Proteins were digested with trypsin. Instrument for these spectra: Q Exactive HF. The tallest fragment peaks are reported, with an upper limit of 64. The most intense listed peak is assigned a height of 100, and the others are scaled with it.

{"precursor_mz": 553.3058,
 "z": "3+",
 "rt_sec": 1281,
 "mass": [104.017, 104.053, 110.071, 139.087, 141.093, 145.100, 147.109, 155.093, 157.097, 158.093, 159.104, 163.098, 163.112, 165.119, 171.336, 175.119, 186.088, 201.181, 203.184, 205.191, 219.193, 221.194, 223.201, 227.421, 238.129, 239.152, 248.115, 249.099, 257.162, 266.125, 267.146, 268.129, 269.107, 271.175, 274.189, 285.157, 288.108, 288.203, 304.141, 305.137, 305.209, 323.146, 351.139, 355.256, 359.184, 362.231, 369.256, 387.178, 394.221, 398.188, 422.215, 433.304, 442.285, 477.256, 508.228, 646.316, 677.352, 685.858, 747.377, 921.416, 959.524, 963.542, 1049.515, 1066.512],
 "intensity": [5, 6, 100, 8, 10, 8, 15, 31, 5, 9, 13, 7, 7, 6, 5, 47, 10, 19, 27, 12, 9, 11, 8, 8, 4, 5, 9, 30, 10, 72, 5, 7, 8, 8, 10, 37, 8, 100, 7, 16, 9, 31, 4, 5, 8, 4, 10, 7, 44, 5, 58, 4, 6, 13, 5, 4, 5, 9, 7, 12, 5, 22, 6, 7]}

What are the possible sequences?
[+304.2054]-K[+304.2054]C[+71.0371]TENDIR (good)

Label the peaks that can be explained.
y1-NH3 158.093
y1 175.119
y2-NH3 271.175
y2 288.203
b1++ 369.256
y5 646.316
b6-NH3++ 677.352
b6++ 685.858
y6 747.377
y7 921.416

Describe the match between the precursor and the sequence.
A theoretical m/z of 553.3099 puts the error at -7.4 ppm.

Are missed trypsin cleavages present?
1, after K1.

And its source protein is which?
CUGBP Elav-like family member 1 (CELF1, A0A452FYG7), residues 145 to 152 (other genes whose proteins hold it: 2).